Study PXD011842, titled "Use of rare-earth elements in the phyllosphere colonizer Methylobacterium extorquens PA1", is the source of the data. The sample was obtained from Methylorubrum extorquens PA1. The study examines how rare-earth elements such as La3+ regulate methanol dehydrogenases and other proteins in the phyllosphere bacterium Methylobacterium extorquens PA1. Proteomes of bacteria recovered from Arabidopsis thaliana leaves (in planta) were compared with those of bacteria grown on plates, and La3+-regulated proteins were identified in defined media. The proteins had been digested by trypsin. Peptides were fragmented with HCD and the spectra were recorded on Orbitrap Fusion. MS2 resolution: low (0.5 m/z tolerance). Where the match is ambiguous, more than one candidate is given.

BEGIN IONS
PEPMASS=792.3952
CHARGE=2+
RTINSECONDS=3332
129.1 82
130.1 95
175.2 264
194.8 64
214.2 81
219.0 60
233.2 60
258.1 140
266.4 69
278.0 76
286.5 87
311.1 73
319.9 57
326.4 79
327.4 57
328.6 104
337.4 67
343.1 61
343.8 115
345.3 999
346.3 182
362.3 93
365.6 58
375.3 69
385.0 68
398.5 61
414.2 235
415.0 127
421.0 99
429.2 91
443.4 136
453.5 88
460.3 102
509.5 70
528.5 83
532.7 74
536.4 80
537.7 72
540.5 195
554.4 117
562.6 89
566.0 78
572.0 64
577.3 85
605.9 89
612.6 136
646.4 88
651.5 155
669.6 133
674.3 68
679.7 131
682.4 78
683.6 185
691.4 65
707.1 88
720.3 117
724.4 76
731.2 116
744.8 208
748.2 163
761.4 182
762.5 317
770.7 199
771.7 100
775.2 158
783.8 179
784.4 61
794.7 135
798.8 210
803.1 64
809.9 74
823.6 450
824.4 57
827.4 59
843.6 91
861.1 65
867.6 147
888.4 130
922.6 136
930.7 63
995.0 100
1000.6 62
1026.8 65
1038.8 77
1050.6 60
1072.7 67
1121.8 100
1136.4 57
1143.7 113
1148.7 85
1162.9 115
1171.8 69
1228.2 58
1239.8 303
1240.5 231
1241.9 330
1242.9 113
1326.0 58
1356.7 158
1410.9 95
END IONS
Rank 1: ARDVGFDVTYDGIR, 0.99
Formula: C69H106N20O23
Error: +1.2 ppm
Bonds covered: 9 of 13
Annotation: 345.3: y3 | 823.6: y7 | 1241.9: y11 | 1239.8: b11 | 175.2: y1 | 761.4: b7 | 1356.7: y12 | 443.4: y4-NH3 | 1242.9: y11 isotope | 460.3: y4 | 843.6: b8-NH3 | 646.4: b6 | 326.4: b3-NH3 | 724.4: y6 | 572.0: y10^2 | 343.1: b3 | 824.4: y7 isotope